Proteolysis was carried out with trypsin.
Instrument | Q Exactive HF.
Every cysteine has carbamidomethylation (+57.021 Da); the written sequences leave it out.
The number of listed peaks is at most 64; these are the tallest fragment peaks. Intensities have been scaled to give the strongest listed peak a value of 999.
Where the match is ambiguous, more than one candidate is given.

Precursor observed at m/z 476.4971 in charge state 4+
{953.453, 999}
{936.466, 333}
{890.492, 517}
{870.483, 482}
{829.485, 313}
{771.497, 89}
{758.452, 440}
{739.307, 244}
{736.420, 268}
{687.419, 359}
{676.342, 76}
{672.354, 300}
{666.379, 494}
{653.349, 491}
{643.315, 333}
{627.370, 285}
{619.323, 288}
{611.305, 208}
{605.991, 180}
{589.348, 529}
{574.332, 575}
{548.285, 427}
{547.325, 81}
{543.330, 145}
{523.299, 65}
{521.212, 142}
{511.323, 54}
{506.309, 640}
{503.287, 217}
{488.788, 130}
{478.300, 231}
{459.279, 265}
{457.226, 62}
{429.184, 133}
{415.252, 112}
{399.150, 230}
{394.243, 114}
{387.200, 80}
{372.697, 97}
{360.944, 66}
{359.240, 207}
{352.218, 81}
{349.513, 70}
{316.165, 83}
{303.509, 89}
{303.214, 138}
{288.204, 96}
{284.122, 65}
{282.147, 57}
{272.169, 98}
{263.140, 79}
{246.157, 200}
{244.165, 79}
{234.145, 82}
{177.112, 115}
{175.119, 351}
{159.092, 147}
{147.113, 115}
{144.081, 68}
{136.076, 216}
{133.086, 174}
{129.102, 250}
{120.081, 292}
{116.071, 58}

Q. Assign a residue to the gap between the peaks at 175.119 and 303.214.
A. The spacing of 128.095 matches lysine (K), whose residue mass is 128.095.

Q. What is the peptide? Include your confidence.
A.
1) STDKPGEDPFAALAAEKR	0.90

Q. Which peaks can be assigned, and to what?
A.
120.081	immonium F
175.119	y1
284.122	PGE internal
303.214	y2
316.165	PFA internal
387.200	PFAA internal
399.150	PGED internal
415.252	y8++
488.788	y9++
503.287	y4
574.332	y5
605.991	y17+++
687.419	y6
758.452	y7
829.485	y8

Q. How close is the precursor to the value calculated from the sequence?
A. The theoretical value, m/z 476.4944, yields a relative error of +5.8 ppm.

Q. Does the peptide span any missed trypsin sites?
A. Total missed: 1 (after K17).